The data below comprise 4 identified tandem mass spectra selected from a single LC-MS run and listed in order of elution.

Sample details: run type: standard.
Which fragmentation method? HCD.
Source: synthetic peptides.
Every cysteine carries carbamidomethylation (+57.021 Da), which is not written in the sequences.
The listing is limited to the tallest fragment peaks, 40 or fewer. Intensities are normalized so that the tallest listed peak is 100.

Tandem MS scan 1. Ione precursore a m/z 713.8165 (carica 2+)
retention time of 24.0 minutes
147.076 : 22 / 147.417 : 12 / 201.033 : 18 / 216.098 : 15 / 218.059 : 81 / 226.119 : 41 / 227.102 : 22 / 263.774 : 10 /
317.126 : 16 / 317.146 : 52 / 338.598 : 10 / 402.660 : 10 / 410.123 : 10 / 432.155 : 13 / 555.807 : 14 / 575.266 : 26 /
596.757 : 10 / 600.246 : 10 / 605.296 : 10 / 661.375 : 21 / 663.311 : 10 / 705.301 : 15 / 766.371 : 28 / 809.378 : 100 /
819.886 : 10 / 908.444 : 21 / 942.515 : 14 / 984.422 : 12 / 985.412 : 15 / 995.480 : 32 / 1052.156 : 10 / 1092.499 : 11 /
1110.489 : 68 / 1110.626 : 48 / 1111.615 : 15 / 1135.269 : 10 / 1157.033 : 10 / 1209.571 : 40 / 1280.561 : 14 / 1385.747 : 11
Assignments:
- y1, 147.076
- y5, 575.266
- y7, 809.378
- y8, 908.444
- y9, 995.480
- y11, 1209.571
- y11^2+, 605.296
- b2, 218.059
- b3, 317.126
- b4, 432.155
- b12, 1280.561
- y10-18, 1092.499
- b6-18, 600.246
- precursor-17^2+, 705.301
- internal PHPTTE, 663.311
Best match: GCVDSVPHPTTEQ, 0.99
Matched intensity: 46%
Backbone bonds with an ion: 7 of 12

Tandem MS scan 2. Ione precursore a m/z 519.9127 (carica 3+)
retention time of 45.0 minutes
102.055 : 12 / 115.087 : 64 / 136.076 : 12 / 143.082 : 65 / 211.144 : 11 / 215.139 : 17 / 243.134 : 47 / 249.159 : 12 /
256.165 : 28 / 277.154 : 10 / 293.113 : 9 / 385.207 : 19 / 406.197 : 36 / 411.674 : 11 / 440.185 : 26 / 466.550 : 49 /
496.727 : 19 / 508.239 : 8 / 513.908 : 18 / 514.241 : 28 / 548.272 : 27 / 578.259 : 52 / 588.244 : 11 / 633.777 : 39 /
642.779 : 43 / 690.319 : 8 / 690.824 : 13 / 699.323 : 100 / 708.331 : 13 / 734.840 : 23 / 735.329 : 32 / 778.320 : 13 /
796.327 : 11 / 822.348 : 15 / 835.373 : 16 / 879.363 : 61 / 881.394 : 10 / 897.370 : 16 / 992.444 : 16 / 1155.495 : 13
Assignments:
- y8, 897.370
- y12^2+, 708.331
- b2, 143.082
- b3, 256.165
- b4, 385.207
- b5, 548.272
- y1-18, 102.055
- y5-18, 588.244
- y7-18, 822.348
- y7-18^2+, 411.674
- y8-18, 879.363
- y8-18^2+, 440.185
- y9-18, 992.444
- y9-18^2+, 496.727
- y10-18^2+, 578.259
- y11-18^2+, 642.779
- y12-18^2+, 699.323
- y13-18^2+, 734.840
- a2, 115.087
- precursor-18^3+, 513.908
- precursor-17^3+, 514.241
- internal LE-28, 215.139
- internal LE, 243.134
- internal YL-28, 249.159
- internal YL, 277.154
- internal EY, 293.113
- internal LEY, 406.197
- imm. Y, 136.076
Best match: AALEYLGSFDHYAT, 0.90
Matched intensity: 78%
Backbone bonds with an ion: 5 of 13

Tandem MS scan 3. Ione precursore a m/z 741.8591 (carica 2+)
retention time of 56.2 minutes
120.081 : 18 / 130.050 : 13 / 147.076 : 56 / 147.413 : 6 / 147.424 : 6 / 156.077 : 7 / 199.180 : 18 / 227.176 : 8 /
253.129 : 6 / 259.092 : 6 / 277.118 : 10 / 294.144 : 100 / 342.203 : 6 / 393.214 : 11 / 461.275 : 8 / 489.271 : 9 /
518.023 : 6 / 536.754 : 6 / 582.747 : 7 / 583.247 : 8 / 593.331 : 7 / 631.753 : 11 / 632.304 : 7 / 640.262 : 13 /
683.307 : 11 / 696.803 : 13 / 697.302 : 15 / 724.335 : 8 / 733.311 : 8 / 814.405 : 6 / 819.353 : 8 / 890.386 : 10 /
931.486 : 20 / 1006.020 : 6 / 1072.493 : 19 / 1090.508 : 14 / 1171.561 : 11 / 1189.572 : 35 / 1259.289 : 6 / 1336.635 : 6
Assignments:
- y1, 147.076
- y2, 294.144
- y3, 393.214
- y5, 593.331
- b2, 259.092
- b8, 819.353
- b9, 890.386
- b11, 1090.508
- b12, 1189.572
- b13, 1336.635
- y1-17, 130.050
- y2-17, 277.118
- y4-17, 489.271
- b11-18, 1072.493
- b12-18, 1171.561
- imm. F, 120.081
Best match: EEPGASTFASLVFQ, 0.90
Matched intensity: 61%
Backbone bonds with an ion: 6 of 13

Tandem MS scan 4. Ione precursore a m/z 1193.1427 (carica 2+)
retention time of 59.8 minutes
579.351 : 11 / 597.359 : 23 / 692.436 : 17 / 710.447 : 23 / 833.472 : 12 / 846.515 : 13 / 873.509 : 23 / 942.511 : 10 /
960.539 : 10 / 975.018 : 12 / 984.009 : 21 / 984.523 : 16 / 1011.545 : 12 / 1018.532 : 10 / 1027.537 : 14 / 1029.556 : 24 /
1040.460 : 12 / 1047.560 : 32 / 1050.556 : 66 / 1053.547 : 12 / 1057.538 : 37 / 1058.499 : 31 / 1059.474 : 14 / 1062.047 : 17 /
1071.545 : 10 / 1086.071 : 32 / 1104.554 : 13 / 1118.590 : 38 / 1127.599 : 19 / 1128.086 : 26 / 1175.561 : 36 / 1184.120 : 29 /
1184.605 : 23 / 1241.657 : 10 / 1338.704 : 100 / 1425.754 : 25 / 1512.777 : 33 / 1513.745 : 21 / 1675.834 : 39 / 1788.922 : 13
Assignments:
- y8, 833.472
- y13, 1338.704
- y14, 1425.754
- y15, 1512.777
- y16, 1675.834
- y17, 1788.922
- y20^2+, 1050.556
- y21^2+, 1086.071
- b6, 597.359
- b7, 710.447
- b8, 873.509
- b9, 960.539
- b10, 1047.560
- b19^2+, 984.009
- b20^2+, 1027.537
- b22^2+, 1127.599
- y18-18^2+, 942.511
- b6-18, 579.351
- b7-18, 692.436
- b10-18, 1029.556
- b19-18^2+, 975.018
- b20-18^2+, 1018.532
- b21-18^2+, 1062.047
- b22-18^2+, 1118.590
- precursor-18^2+, 1184.120
Best match: TLAPTLLYSSPPSHSPFGLSSLI, 0.99
Matched intensity: 70%
Backbone bonds with an ion: 11 of 22